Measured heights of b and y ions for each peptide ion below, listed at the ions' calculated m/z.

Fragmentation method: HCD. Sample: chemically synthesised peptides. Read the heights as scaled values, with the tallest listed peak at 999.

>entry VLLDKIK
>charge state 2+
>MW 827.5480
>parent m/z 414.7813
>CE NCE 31
m/z (Th);Rel. Int.;annotation
147.113;90;y(1)
213.160;240;b(2)
260.197;140;y(2)
308.705;30;y(5)^2
365.247;60;y(6)^2
388.292;230;y(3)
503.319;320;y(4)
616.403;999;y(5)
682.450;10;b(6)
729.487;460;y(6)
$$$$

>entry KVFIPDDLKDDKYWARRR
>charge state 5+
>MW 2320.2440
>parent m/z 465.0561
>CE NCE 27
m/z (Th);Rel. Int.;annotation
175.119;90;y(1)
228.171;40;b(2)
303.172;50;y(6)^3
345.870;40;y(7)^3
372.722;60;y(5)^2
375.239;170;b(3)
384.212;290;y(8)^3
422.555;30;y(9)^3
454.254;110;y(6)^2
465.253;999;y(10)^3
488.323;190;b(4)
502.948;110;y(11)^3
518.302;90;y(7)^2
541.290;190;y(12)^3
575.815;50;y(8)^2
579.632;330;y(13)^3
586.322;70;b(10)^2
611.983;929;y(14)^3
612.317;899;b(15)^3
633.329;80;y(9)^2
649.678;70;y(15)^3
697.376;70;y(10)^2
700.403;30;b(6)
707.882;30;b(12)^2
815.430;30;b(7)
868.945;50;y(13)^2
$$$$

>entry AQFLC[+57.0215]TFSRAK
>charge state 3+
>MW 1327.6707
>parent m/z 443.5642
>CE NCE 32
m/z (Th);Rel. Int.;annotation
147.113;290;y(1)
200.103;609;b(2)
218.150;60;y(2)
231.145;20;y(4)^2
304.679;60;y(5)^2
347.171;140;b(3)
355.203;80;y(6)^2
374.251;80;y(3)
435.219;649;y(7)^2
460.255;30;b(4)
461.283;509;y(4)
491.761;230;y(8)^2
556.271;50;b(9)^2
565.295;340;y(9)^2
608.352;859;y(5)
629.324;20;y(10)^2
709.399;889;y(6)
869.430;999;y(7)
982.514;120;y(8)
$$$$

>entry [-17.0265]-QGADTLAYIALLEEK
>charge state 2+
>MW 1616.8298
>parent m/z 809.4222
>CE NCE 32
m/z (Th);Rel. Int.;annotation
147.113;70;y(1)
240.098;40;b(3)
276.155;140;y(2)
355.125;100;b(4)
405.198;190;y(3)
456.173;999;b(5)
518.282;270;y(4)
569.257;290;b(6)
631.366;200;y(5)
632.363;60;y(11)^2
640.294;400;b(7)
702.403;360;y(6)
803.357;90;b(8)
815.487;330;y(7)
916.441;40;b(9)
978.551;400;y(8)
987.478;20;b(10)
1049.588;500;y(9)
1162.672;120;y(10)
1263.719;20;y(11)
$$$$

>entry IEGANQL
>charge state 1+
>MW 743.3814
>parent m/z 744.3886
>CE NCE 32
m/z (Th);Rel. Int.;annotation
243.134;759;b(2)
260.160;360;y(2)
300.155;999;b(3)
374.203;519;y(3)
485.235;879;b(5)
502.262;619;y(5)
613.294;569;b(6)
631.305;130;y(6)
$$$$

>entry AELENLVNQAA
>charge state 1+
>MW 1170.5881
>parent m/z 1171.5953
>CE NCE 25
m/z (Th);Rel. Int.;annotation
403.194;140;y(4)
502.262;110;y(5)
557.257;170;b(5)
670.341;999;b(6)
729.389;140;y(7)
769.409;999;b(7)
883.452;390;b(8)
971.516;120;y(9)
1011.511;969;b(9)
1082.548;939;b(10)
$$$$

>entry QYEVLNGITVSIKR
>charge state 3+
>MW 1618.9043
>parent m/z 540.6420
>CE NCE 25
m/z (Th);Rel. Int.;annotation
175.119;30;y(1)
252.169;20;y(4)^2
292.129;60;b(2)
301.703;40;y(5)^2
303.214;20;y(2)
352.227;140;y(6)^2
408.769;30;y(7)^2
416.298;30;y(3)
421.172;30;b(3)
437.279;160;y(8)^2
494.301;539;y(9)^2
503.330;170;y(4)
520.240;20;b(4)
550.843;999;y(10)^2
600.377;400;y(11)^2
602.398;130;y(5)
633.324;10;b(5)
664.898;360;y(12)^2
703.446;410;y(6)
746.430;60;y(13)^2
804.389;30;b(7)
816.530;20;y(7)
873.552;50;y(8)
987.595;30;y(9)
$$$$

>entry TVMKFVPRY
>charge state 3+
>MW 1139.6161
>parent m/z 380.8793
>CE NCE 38
m/z (Th);Rel. Int.;annotation
182.081;20;y(1)
201.123;170;b(2)
218.121;60;y(3)^2
304.167;70;b(5)^2
332.164;10;b(3)
338.182;120;y(2)
405.237;30;y(6)^2
435.235;999;y(3)
460.259;10;b(4)
534.303;310;y(4)
607.327;70;b(5)
681.372;839;y(5)
809.467;200;y(6)
940.507;20;y(7)
$$$$

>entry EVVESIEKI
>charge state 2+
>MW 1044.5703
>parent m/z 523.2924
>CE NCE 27
m/z (Th);Rel. Int.;annotation
132.102;350;y(1)
229.118;769;b(2)
260.197;430;y(2)
328.187;50;b(3)
389.239;210;y(3)
409.237;170;y(7)^2
502.324;160;y(4)
589.356;809;y(5)
718.398;939;y(6)
817.467;999;y(7)
$$$$

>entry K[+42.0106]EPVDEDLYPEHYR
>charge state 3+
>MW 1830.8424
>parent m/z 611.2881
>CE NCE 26
m/z (Th);Rel. Int.;annotation
175.119;30;y(1)
300.155;240;b(2)
338.182;30;y(2)
351.172;210;y(5)^2
432.704;60;y(6)^2
475.241;50;y(3)
496.277;20;b(4)
604.284;40;y(4)
611.304;420;b(5)
668.794;50;y(10)^2
701.337;659;y(5)
718.328;40;y(11)^2
766.854;999;y(12)^2
831.376;30;y(13)^2
855.373;120;b(7)
864.400;140;y(6)
968.457;130;b(8)
977.484;40;y(7)
1092.511;30;y(8)
1221.553;20;y(9)
1336.580;60;y(10)
$$$$

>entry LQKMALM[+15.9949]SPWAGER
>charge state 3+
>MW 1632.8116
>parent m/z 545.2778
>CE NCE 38
m/z (Th);Rel. Int.;annotation
175.119;320;y(1)
242.150;200;b(2)
251.146;10;b(4)^2
304.162;30;y(2)
343.207;10;b(6)^2
358.180;240;y(6)^2
361.183;260;y(3)
370.245;30;b(3)
432.220;789;y(4)
501.285;60;b(4)
572.323;100;b(5)
618.299;739;y(5)
685.407;80;b(6)
696.842;30;y(12)^2
715.352;999;y(6)
802.384;500;y(7)
832.442;20;b(7)
919.474;30;b(8)
949.420;60;y(8)
1062.504;30;y(9)
1133.541;30;y(10)
1264.581;20;y(11)
$$$$

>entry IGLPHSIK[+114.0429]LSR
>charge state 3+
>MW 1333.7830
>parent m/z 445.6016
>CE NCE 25
m/z (Th);Rel. Int.;annotation
171.113;60;b(2)
262.151;10;y(2)
284.197;20;b(3)
375.235;30;y(3)
409.248;10;y(6)^2
477.778;100;y(7)^2
518.309;20;b(5)
526.304;789;y(8)^2
582.846;130;y(9)^2
611.357;999;y(10)^2
617.373;40;y(4)
730.457;20;y(5)
817.489;80;y(6)
954.548;20;y(7)
1051.601;10;y(8)
$$$$

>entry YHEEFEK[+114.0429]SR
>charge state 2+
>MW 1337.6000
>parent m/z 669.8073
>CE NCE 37
m/z (Th);Rel. Int.;annotation
175.119;70;y(1)
262.151;50;y(2)
301.130;639;b(2)
430.172;150;b(3)
504.289;90;y(3)
588.276;250;y(8)^2
633.331;40;y(4)
780.400;230;y(5)
909.442;450;y(6)
1038.485;999;y(7)
1175.544;40;y(8)
$$$$